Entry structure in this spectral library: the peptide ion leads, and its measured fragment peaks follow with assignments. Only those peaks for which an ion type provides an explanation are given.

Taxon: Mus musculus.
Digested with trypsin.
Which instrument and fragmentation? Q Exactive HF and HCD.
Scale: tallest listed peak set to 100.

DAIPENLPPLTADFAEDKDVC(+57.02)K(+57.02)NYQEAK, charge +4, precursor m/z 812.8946
120.08 , 17 = imm(F)
129.10 , 20 = y1-H2O
130.09 , 8 = y1-NH3
136.08 , 5 = imm(Y)
147.11 , 11 = y1
159.08 , 21 = a2
187.07 , 27 = b2
200.14 , 13 = y2-H2O
218.15 , 14 = y2
272.16 , 4 = a3
288.12 , 7 = internal TAD
300.16 , 8 = b3
308.20 , 10 = internal LPP
329.18 , 8 = y3-H2O
334.14 , 4 = internal ADF
341.15 , 100 = internal PEN
347.19 , 6 = y3
409.25 , 7 = internal PPLT
454.23 , 38 = internal IPEN
458.23 , 5 = y4-NH3
475.25 , 8 = y4
498.26 , 6 = internal PLTAD
535.21 , 4 = internal NYQE
551.28 , 27 = internal PENLP
595.31 , 25 = internal PPLTAD
638.32 , 9 = y5
720.35 , 5 = y11^2
752.36 , 12 = y6
832.73 , 9 = y21^3
833.06 , 24 = b22^3
842.39 , 4 = y13^2
842.89 , 6 = y13^2 M+1
877.91 , 6 = y14^2
878.41 , 9 = y14^2 M+1
937.48 , 7 = y7
951.44 , 6 = y15^2
951.94 , 11 = y15^2 M+1
1008.96 , 4 = y16^2
1009.46 , 8 = y16^2 M+1
1044.47 , 4 = y17^2
1044.97 , 8 = y17^2 M+1
1095.00 , 5 = y18^2
1095.50 , 11 = y18^2 M+1
1097.51 , 11 = y8
1196.58 , 7 = y9
1200.07 , 5 = y20^2
1200.57 , 13 = y20^2 M+1
1240.09 , 4 = b22-H2O^2
1240.59 , 8 = b22-NH3^2
1248.59 , 10 = y21^2
1249.09 , 29 = b22^2
1311.60 , 8 = y10
1439.70 , 4 = y11
1440.70 , 4 = y11 M+1
Confidence: high, 90%

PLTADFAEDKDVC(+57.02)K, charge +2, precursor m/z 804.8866
120.08 , 9 = imm(F)
129.10 , 14 = y1-H2O
130.09 , 6 = y1-NH3
133.04 , 5 = imm(C(cam))
145.10 , 7 = internal TA-CO
147.11 , 8 = y1
173.09 , 7 = internal TA
183.15 , 100 = a2
187.14 , 3 = internal LT-CO
191.12 , 2 = internal FA-CO
197.13 , 3 = internal LT-H2O
201.09 , 3 = internal AE
211.14 , 48 = b2
215.14 , 9 = internal LT
216.13 , 2 = internal DK-CO
219.11 , 4 = internal FA
235.11 , 6 = internal DF-CO
244.13 , 6 = internal DK
260.11 , 4 = internal VC(+57.02)
263.10 , 5 = internal DF
270.11 , 2 = internal TAD-H2O
288.12 , 15 = internal TAD
289.13 , 7 = y2-H2O
290.12 , 5 = y2-NH3
294.18 , 15 = b3-H2O
307.14 , 37 = y2
312.19 , 25 = b3
316.11 , 3 = internal AED
334.14 , 8 = internal ADF
343.20 , 2 = internal KDV
348.16 , 2 = internal FAE
355.16 , 2 = internal EDK-H2O
359.16 , 4 = internal DKD
365.22 , 7 = b4-H2O
373.17 , 2 = internal EDK
375.13 , 3 = internal DVC(+57.02)
383.23 , 6 = b4
401.20 , 3 = internal LTAD
405.18 , 2 = internal ADFA
406.21 , 14 = y3
435.19 , 3 = internal TADF
444.21 , 2 = internal AEDK
458.23 , 3 = internal DKDV
463.18 , 5 = internal DFAE
480.25 , 7 = b5-H2O
488.20 , 3 = internal EDKD
498.26 , 15 = b5
503.23 , 3 = y4-H2O
521.24 , 16 = y4
556.26 , 3 = y9^2
613.77 , 2 = y10^2
617.33 , 2 = a6
631.32 , 2 = y5-H2O
645.33 , 2 = b6
649.33 , 20 = y5
699.82 , 3 = y12^2
764.36 , 12 = y6
875.40 , 3 = y7-H2O
893.41 , 9 = y7
964.44 , 16 = y8
1111.51 , 13 = y9
1185.55 , 2 = b11-H2O
1203.56 , 3 = b11
1226.54 , 10 = y10
1297.58 , 8 = y11
1398.62 , 10 = y12
Confidence: very high, 99%